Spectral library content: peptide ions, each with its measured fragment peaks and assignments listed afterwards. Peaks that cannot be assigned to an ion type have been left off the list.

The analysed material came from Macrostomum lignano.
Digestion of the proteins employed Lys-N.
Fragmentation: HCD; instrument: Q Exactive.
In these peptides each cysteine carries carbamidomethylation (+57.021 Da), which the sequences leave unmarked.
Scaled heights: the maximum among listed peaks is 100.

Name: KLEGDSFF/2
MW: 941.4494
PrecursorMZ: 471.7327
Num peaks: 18
120.081 100 imm F
166.087 38 y(1)+
207.113 2 SF-CO internal
214.192 2 a(2)+
235.108 1 SF internal
242.187 1 b(2)+
243.134 2 LE internal
313.155 2 y(2)+
353.218 2 b(3)-H2O+
371.229 2 b(3)+
525.268 2 b(5)-H2O+
543.278 3 b(5)+
602.316 2 a(6)+
612.300 3 b(6)-H2O+
630.310 6 b(6)+
749.384 3 a(7)+
759.369 2 b(7)-H2O+
777.379 3 b(7)+
Confidence: 99%

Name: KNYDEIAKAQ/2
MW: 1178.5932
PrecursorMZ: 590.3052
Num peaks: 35
101.072 17 imm Q
101.108 23 a(1)+
102.056 18 imm E
129.066 10 y(1)-H2O+
130.050 62 y(1)-NH3+
136.076 33 imm Y
147.077 100 y(1)+
201.088 27 y(2)-NH3+
218.114 73 y(2)+
226.119 38 b(2)-NH3+
243.146 21 b(2)+
346.209 51 y(3)+
358.161 13 DEI internal
388.199 10 b(3)-H2O+
393.141 9 NYD internal
406.209 10 b(3)+
408.141 20 YDE internal
417.246 40 y(4)+
429.199 12 DEIA internal
508.265 9 b(9)-H2O++
517.270 14 b(9)++
521.234 18 b(4)+
522.184 24 NYDE internal
530.330 13 y(5)+
581.791 15 precursor-NH3++
650.279 12 b(5)+
659.375 10 y(6)+
735.369 9 a(6)+
763.361 21 b(6)+
774.400 16 y(7)+
817.377 9 b(7)-NH3+
834.401 29 b(7)+
937.467 16 y(8)+
1033.529 9 b(9)+
1051.509 16 y(9)+
Confidence: 99%